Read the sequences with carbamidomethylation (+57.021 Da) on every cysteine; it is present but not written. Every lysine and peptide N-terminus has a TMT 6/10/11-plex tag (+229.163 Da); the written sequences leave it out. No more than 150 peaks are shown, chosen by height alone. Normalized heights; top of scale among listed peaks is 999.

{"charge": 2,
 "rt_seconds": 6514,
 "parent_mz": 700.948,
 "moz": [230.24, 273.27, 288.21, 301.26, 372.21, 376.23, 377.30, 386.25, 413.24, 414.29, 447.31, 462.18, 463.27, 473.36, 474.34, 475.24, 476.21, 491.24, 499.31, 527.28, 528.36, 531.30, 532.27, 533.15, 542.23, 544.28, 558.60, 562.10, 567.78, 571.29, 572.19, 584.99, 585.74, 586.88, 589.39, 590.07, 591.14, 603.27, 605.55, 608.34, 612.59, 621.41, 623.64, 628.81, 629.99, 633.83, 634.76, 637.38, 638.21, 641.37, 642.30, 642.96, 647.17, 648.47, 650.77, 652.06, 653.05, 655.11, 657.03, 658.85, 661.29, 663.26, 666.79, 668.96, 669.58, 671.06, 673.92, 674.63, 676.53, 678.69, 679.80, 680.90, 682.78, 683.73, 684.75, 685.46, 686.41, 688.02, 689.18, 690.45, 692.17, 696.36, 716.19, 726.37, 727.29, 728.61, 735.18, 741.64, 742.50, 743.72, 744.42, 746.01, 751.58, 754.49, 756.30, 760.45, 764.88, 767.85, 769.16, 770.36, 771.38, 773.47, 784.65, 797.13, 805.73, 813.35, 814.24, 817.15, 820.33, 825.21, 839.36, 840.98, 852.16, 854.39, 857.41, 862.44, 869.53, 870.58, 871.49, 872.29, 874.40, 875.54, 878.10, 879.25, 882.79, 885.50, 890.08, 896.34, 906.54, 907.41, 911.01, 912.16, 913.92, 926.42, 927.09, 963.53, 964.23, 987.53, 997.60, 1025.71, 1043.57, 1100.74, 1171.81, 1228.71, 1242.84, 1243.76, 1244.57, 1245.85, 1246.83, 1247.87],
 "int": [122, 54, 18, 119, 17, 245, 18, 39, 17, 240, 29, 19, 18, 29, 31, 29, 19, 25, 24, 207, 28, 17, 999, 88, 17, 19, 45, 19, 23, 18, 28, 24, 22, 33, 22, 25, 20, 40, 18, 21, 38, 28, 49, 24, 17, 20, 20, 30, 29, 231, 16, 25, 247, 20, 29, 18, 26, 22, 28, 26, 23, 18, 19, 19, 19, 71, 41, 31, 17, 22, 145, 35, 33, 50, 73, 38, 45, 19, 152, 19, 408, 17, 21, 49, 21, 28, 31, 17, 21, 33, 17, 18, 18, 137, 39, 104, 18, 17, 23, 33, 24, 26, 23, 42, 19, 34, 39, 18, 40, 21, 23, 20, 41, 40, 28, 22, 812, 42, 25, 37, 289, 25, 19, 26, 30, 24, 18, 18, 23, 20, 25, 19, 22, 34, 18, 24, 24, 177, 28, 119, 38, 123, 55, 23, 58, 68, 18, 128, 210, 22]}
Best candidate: ALLNIDGVK - firm
PTMs: only the fixed ones | Share of listed intensity explained: 55% | Cleavages seen: 7 of 8 | From protein: 60S ribosomal protein L35a-1 (PAPYR_3119, A0ABQ8UT20) | Position in protein: 25-33 | Taxon: Paratrimastix pyriformis | Measured neutral mass: 1399.881 Da
Peak labels: a1 = 273.27, b1 = 301.26, y1 = 376.23, y1 13C = 377.30, a2 = 386.25, b2 = 414.29, a3 = 499.31, b3 = 527.28, b3 13C = 528.36, y3 = 532.27, y3 13C = 533.15, b4 = 641.37, b4 13C = 642.30, y4 = 647.17, prec-H2O^2+ = 692.17, y5-H2O = 742.50, b5 = 754.49, y5 = 760.45, y6-NH3 = 857.41, b6 = 869.53, b6 13C = 870.58, y6 = 874.40, y6 13C = 875.54, y7 = 987.53, b8 = 1025.71, y8 = 1100.74

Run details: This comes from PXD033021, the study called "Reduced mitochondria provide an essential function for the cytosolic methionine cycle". Sample source (organism): Paratrimastix pyriformis. The sample: material: cells; tmt channels: differential centrifugation subcellular fractions (LOPIT). Digestion protease: trypsin. The fragmentation method was CID, and the measurements were made on Orbitrap Fusion. The fragment scans are low resolution (about ±0.5 m/z).